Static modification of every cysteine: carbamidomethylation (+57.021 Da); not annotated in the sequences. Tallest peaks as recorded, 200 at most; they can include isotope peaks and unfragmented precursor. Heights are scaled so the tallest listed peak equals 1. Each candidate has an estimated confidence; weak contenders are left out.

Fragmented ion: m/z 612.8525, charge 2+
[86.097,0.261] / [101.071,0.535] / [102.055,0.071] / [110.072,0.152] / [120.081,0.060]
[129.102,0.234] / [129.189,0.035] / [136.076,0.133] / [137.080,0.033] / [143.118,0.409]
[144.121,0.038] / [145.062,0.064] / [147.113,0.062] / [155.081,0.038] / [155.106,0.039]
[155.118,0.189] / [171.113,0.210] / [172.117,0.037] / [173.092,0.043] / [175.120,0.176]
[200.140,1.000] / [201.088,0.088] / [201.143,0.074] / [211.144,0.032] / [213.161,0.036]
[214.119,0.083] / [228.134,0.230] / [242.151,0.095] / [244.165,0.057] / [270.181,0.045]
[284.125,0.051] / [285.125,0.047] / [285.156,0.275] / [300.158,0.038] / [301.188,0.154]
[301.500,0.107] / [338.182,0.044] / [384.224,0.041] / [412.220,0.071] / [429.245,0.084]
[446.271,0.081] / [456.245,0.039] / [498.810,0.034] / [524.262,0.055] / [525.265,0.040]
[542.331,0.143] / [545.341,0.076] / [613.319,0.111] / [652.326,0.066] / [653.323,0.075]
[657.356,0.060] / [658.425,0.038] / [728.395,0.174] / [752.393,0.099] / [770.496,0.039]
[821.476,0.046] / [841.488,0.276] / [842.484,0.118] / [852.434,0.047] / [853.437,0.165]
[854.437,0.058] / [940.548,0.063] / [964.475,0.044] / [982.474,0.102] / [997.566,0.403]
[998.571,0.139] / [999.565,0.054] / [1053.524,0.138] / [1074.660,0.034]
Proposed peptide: [Carbamyl]-AIGVLADLQGPK (75%)
Observed mass: 1223.690 Da
Fragment matches: 86.097 [imm L/I]; 101.071 [imm Q]; 129.102 [y1-H2O]; 143.118 [int. IG-CO]; 144.121 [int. IG-CO 13C]; 147.113 [y1]; 155.081 [int. GP]; 171.113 [int. IG]; 172.117 [int. IG 13C]; 200.140 [a2]; 201.143 [a2 13C]; 213.161 [int. VL]; 228.134 [b2]; 242.151 [int. LQ]; 244.165 [y2]; 270.181 [int. IGV]; 285.156 [b3]; 300.158 [int. LAD]; 301.188 [y3]; 384.224 [b4]; 412.220 [y4-NH3]; 429.245 [y4]; 542.331 [y5]; 657.356 [y6]; 728.395 [y7]; 841.488 [y8]; 842.484 [y8 13C]; 940.548 [y9]; 997.566 [y10]; 998.571 [y10 13C]

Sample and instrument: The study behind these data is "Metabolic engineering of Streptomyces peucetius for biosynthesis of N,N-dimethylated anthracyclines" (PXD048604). This one is from Streptomyces peucetius subsp. caesius. The digestion used trypsin. Spectra were acquired by HCD fragmentation; the instrument was Q Exactive HF.